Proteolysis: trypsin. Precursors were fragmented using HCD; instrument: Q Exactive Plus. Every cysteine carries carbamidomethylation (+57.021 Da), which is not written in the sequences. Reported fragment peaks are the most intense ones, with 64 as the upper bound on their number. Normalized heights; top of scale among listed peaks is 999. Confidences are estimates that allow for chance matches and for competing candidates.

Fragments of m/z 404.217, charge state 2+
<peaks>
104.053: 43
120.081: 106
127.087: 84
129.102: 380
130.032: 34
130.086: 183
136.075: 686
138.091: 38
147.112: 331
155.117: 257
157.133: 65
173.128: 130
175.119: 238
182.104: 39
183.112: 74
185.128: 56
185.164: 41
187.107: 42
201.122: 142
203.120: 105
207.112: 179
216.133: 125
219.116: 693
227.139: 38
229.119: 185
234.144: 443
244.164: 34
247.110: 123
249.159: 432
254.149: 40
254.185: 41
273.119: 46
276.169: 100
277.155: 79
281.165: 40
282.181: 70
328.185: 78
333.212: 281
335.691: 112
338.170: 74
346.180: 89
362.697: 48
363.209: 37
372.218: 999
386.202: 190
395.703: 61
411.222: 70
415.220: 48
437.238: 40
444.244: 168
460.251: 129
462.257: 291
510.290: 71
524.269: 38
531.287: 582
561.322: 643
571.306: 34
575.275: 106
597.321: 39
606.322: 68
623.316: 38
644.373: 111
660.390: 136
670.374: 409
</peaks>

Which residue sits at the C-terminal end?
Lysine (K)

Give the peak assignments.
mz,ion
104.053,immonium M
129.102,y1-H2O
130.086,y1-NH3
147.112,y1
183.112,b2-CH4SO
216.133,y2-H2O
219.116,a2
234.144,y2
247.110,b2
281.165,y5++
282.181,b3-CH4SO
328.185,int(VVE)
333.212,y3
346.180,b3
372.218,precursor-CH4SO++
395.703,precursor-NH3++
411.222,b4-CH4SO
415.220,int(VEVS)
444.244,y4-H2O
462.257,y4
510.290,b5-CH4SO
561.322,y5
597.321,b6-CH4SO
660.390,y6

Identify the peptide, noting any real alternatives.
M[Oxidation]VVEVSK (0.99)

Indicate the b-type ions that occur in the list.
b2 and b3.

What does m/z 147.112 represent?
The ion observed at m/z 147.112 is y1. It represents the last residue (K), charge 1+.

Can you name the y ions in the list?
y1, y2, y3, y4, y5 and y6.